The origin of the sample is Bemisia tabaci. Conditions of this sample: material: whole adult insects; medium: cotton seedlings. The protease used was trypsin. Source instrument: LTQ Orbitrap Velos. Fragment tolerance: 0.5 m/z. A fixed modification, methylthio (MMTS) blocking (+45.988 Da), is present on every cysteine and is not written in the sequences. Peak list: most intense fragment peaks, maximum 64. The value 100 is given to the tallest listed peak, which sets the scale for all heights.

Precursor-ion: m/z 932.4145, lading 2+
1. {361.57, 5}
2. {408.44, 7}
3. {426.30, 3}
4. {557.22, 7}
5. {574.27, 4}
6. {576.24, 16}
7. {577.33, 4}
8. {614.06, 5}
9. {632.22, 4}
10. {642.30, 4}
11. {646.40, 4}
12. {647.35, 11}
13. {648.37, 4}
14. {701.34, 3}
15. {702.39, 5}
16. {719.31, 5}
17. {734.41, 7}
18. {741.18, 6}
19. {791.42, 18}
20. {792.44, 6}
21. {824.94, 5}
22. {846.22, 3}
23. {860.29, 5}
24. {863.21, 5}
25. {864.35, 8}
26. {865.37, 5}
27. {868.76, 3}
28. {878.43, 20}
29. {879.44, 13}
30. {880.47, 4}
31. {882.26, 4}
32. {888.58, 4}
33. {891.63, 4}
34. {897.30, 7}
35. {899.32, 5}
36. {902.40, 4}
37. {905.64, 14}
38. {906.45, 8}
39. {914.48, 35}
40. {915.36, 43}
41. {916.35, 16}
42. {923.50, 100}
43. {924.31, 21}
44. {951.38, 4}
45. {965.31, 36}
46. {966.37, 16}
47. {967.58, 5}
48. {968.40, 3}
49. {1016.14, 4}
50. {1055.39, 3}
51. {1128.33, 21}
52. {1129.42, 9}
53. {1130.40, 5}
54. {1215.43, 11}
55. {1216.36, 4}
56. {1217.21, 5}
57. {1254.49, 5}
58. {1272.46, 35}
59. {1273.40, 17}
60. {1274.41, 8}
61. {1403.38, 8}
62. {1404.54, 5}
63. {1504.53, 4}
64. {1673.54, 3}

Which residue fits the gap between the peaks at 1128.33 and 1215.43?
Difference 87.10, in line with serine (S) (residue mass 87.03).

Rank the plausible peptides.
QSGSTMGSYSSGSASQSVR
Reliability: 0.99

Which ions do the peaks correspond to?
b6-H2O 574.27, y5 576.24, y5 iso1 577.33, b7-NH3 632.22, y6 647.35, y6 iso1 648.37, y14++ 702.39, b8-NH3 719.31, y7 734.41, y8 791.42, y8 iso1 792.44, y17++ 824.94, y9-H2O 860.29, y9 878.43, y9 iso1 879.44, b9-NH3 882.26, b9 899.32, prec-H2O++ 923.50, y10 965.31, y10 iso1 966.37, b11-H2O 1055.39, y11 1128.33, y11 iso1 1129.42, y12 1215.43, y12 iso1 1216.36, b13 1217.21, y13-H2O 1254.49, y13 1272.46, y13 iso1 1273.40, y15 1504.53

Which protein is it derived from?
UBA domain-containing protein (BEMITA_LOCUS12411, A0A9P0G1C5), residues 610 to 628.

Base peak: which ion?
m/z 923.50 = prec-H2O++; the whole peptide after loss of water.

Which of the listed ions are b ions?
b9 and b13.

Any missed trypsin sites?
None were missed.